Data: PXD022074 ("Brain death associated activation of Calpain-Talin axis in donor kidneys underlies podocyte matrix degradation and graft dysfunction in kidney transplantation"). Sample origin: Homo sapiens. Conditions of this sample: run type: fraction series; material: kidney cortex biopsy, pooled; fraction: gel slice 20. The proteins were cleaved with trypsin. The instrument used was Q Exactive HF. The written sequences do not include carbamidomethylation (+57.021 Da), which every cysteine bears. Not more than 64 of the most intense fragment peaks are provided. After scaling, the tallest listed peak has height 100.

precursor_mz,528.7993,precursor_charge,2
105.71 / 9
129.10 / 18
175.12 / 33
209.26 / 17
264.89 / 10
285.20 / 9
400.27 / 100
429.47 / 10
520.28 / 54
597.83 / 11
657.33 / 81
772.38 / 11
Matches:
  KRDAADKPR - 90%
Mass error: +0.4 ppm
Backbone bonds with an ion: 3 of 8
Protein match: Chromobox protein homolog 3 (CBX3, Q13185)
Residues: 107-115
What each peak is: {"y3": 400.27, "b6": 657.33, "precursor-NH3++": 520.28, "y1": 175.12, "y7": 772.38, "b2": 285.20}